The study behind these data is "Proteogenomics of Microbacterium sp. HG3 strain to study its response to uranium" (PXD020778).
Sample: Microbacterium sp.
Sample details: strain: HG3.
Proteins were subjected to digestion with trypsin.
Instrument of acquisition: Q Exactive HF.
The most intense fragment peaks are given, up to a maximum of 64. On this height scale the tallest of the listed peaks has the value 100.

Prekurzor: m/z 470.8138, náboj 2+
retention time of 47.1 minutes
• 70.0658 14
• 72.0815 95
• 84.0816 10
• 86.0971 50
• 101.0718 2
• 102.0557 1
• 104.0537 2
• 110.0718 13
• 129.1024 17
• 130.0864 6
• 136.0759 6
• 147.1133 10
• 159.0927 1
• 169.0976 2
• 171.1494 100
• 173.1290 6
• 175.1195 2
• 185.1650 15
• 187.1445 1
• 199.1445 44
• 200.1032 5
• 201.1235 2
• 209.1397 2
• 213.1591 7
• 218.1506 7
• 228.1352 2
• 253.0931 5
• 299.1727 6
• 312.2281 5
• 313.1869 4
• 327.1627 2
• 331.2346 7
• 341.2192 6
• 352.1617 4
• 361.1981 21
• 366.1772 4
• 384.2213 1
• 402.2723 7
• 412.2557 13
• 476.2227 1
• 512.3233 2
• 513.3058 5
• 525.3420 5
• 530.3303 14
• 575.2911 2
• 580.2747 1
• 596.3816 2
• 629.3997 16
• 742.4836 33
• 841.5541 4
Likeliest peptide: VVLVQALAK - 0.99
Monoisotopic mass: 939.6117 Da
Explained intensity: 83%
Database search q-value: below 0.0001
Observed mass: 939.613 Da
Explained peaks: 72.08 imm V, 84.08 imm K-NH3, 86.10 imm L/I, 101.07 imm Q, 129.10 y1-H2O+, 130.09 y1-NH3+, 147.11 y1+, 171.15 a2+, 185.17 int VL-CO, 199.14 b2+, 200.10 int QA, 201.12 y2-NH3+, 213.16 int VL, 218.15 y2+, 228.14 int VQ, 299.17 int VQA, 312.23 b3+, 313.19 int QAL, 331.23 y3+, 341.22 int LVQ, 402.27 y4+, 412.26 int LVQA, 513.31 y5-NH3+, 530.33 y5+, 629.40 y6+, 742.48 y7+, 841.55 y8+